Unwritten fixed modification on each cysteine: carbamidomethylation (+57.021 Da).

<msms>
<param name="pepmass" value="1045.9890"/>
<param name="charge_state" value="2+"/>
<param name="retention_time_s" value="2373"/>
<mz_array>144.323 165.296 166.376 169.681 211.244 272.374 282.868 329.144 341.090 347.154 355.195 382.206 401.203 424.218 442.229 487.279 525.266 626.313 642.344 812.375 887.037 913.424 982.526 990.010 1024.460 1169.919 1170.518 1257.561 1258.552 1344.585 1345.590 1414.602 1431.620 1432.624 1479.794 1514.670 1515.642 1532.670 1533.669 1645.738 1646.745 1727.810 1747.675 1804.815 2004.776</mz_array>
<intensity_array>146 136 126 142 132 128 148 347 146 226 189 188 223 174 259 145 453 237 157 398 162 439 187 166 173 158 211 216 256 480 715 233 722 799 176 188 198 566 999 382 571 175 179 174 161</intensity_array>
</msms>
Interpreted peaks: {"525.266": "y5", "626.313": "y6", "812.375": "y8", "913.424": "y9", "1170.518": "y11", "1257.561": "y12", "1344.585": "y13", "1431.620": "y14", "1532.670": "y15", "1645.738": "y16", "1024.460": "y10-NH3", "1414.602": "y14-NH3", "1514.670": "y15-H2O", "1515.642": "y15-NH3", "642.344": "b7-H2O", "347.154": "internal-STSA", "1345.590": "y13 iso1", "1432.624": "y14 iso1", "1533.669": "y15 iso1", "1646.745": "y16 iso1"}
Match: VSTSALTSSSEQTGETGGTYK
Confidence: very strong
Other possibilities: none close
PTMs: none
Formula: C85H139N23O38
Cleavages seen: 10 of 20
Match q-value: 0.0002
Precursor neutral mass: 2089.963 Da
Stretches of unproven order: V1-A5, E11-Q12, G14-E15, G17-K21

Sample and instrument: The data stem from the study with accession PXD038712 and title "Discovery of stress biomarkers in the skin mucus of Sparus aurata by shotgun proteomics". Sample organism: Sparus aurata. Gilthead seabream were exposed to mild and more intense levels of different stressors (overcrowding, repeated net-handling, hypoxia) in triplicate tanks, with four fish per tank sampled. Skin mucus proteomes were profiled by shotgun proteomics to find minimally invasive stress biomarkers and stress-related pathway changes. Experimental condition: material: skin mucus; treatment: hypoxia. Proteolysis was carried out with trypsin. Spectra from Q Exactive.